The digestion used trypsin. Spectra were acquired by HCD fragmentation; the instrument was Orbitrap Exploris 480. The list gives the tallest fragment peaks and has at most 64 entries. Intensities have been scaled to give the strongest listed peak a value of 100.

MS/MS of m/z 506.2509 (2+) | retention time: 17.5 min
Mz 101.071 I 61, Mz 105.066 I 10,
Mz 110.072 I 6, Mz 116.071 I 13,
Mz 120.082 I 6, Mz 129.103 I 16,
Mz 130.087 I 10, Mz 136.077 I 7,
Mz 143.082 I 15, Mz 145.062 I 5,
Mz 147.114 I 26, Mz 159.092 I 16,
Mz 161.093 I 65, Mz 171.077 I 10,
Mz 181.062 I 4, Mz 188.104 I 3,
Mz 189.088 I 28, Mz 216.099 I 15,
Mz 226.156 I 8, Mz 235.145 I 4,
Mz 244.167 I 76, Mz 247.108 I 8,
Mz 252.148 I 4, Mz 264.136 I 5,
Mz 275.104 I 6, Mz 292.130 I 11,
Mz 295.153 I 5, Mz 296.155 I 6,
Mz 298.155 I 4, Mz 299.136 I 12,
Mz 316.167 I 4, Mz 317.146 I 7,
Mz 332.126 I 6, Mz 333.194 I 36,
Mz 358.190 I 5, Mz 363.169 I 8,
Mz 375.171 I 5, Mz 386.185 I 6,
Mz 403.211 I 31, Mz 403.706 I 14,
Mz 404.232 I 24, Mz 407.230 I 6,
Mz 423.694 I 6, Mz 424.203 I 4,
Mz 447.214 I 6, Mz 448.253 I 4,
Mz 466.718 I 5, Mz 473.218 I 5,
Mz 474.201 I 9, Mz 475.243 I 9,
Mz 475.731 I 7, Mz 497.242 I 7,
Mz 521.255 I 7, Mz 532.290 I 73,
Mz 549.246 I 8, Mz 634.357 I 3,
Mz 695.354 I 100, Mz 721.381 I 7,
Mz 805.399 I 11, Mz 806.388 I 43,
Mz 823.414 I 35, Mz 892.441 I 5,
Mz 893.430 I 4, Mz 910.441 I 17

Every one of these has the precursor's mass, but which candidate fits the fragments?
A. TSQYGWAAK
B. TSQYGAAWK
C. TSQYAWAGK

Answer: B, TSQYGAAWK.

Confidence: high, 99%
Peak assignments: imm Q = 101.071, y1-H2O = 129.103, y1-NH3 = 130.087, imm Y = 136.077, internal AA = 143.082, y1 = 147.114, imm W = 159.092, a2 = 161.093, b2-H2O = 171.077, internal SQ-CO = 188.104, b2 = 189.088, internal SQ = 216.099, internal QY-CO = 264.136, internal QY = 292.130, b3-H2O = 299.136, y2-NH3 = 316.167, b3 = 317.146, y2 = 333.194, internal YGAA = 363.169, internal GAAW = 386.185, y3 = 404.232, y8-NH3 2+ = 447.214, prec-H2O 2+ = 497.242, y5 = 532.290, y6 = 695.354, y7-NH3 = 806.388, y7 = 823.414, y8-H2O = 892.441, y8 = 910.441